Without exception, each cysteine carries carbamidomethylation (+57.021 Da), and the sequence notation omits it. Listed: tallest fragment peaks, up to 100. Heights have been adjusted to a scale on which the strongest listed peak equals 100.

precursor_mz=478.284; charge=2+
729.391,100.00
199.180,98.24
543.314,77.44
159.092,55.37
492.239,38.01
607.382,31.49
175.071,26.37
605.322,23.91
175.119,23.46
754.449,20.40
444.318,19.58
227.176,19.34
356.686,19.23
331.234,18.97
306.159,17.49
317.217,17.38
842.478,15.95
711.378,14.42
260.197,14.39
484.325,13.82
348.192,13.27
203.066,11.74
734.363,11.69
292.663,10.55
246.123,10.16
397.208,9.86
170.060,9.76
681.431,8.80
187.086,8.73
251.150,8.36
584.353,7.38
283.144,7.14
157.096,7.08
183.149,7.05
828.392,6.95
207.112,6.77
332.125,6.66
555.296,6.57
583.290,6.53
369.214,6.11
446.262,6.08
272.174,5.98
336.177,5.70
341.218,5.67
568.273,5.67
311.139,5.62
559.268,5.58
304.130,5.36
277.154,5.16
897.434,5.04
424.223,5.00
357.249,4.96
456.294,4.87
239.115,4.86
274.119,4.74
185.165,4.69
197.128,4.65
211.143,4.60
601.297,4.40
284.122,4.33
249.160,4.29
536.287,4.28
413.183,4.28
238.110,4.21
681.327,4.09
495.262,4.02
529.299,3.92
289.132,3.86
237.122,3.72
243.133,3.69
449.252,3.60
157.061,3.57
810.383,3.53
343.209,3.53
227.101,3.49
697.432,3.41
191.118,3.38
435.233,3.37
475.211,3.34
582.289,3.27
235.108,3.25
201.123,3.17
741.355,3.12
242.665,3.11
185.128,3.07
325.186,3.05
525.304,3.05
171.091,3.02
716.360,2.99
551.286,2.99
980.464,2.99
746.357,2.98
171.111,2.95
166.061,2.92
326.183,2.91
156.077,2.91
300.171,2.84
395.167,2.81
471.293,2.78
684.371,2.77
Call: IIWPEGLK
Assignment confidence: 99%
Theoretical neutral mass: 954.5539 Da; Bonds covered: 6 of 7; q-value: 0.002; Protein's organism: Aquifex aeolicus
Identified fragments: 729.391: y6 | 199.180: a2 | 543.314: y5 | 159.092: immonium W | 227.176: b2 | 356.686: y6-NH3²⁺ | 317.217: y3 | 842.478: y7 | 711.378: y6-H2O | 260.197: y2 | 397.208: int PEGL | 446.262: y4 | 272.174: int IW-CO | 284.122: int PEG | 413.183: int WPE | 227.101: int PE | 525.304: y5-H2O | 171.111: int GL | 300.171: int IW

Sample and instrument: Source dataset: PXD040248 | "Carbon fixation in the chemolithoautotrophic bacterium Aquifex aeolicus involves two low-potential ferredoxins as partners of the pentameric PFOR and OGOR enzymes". Organism: Aquifex aeolicus. Experimental condition: strain: VF5; material: cells; medium: SME mineral medium with thiosulfate under H2/CO2; time: late exponential phase; extract: total protein extract (5% SDS), S-Trap digestion. Proteins were subjected to digestion with trypsin. Fragmentation by HCD; spectra measured on Q Exactive.